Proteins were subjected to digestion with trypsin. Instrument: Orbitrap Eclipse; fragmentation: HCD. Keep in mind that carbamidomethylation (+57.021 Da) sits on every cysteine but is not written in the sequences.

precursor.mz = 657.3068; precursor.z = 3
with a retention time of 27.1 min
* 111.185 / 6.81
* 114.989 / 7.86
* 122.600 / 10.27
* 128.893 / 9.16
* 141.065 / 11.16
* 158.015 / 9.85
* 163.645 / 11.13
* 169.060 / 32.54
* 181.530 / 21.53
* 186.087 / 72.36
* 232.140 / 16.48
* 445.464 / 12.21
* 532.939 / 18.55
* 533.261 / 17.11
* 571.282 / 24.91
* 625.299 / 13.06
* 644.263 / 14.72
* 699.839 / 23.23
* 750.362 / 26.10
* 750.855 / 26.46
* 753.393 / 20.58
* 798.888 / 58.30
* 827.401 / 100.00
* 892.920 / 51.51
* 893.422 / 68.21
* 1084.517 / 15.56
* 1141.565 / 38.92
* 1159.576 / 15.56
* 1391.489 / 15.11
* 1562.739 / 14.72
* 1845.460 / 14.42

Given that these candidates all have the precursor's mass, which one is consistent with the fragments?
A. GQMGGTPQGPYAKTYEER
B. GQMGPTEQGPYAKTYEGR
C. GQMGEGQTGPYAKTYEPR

Choose B, GQMGPTEQGPYAKTYEGR.

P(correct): 0.99
Peak assignments:
232.140 → y(2)
625.299 → y(5)
753.393 → y(6)
1141.565 → y(10)
571.282 → y(10)^2
699.839 → y(12)^2
750.362 → y(13)^2
798.888 → y(14)^2
827.401 → y(15)^2
892.920 → y(16)^2
186.087 → b(2)
169.060 → b(2)-17
893.422 → y(16)^2+i